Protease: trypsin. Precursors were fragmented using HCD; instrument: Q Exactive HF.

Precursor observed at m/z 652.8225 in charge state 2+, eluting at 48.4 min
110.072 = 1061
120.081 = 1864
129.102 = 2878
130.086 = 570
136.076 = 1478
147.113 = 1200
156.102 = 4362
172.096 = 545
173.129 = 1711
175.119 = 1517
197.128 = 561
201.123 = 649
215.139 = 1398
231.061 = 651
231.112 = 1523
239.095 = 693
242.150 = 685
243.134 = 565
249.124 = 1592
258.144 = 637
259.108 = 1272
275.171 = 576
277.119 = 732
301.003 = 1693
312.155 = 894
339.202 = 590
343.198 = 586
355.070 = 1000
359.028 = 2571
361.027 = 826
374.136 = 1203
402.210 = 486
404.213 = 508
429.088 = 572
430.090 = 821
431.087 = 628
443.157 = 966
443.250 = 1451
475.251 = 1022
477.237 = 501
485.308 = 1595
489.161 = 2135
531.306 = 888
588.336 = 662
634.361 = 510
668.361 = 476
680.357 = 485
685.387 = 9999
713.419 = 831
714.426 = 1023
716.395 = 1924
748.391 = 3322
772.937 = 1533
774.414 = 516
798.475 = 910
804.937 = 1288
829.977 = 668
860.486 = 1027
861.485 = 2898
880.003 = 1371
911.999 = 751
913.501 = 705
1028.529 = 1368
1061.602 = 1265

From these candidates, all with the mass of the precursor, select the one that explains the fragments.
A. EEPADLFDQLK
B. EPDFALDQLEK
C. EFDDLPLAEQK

Option: C; peptide: EFDDLPLAEQK.

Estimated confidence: 99%
Annotated peaks:
147.113 → y1
275.171 → y2
404.213 → y3
475.251 → y4
588.336 → y5
685.387 → y6
343.198 → y6++
798.475 → y7
913.501 → y8
1028.529 → y9
277.119 → b2
129.102 → y1-H2O
130.086 → y1-NH3
258.144 → y2-NH3
668.361 → y6-NH3
259.108 → b2-H2O
374.136 → b3-H2O
489.161 → b4-H2O
249.124 → a2
120.081 → imm(F)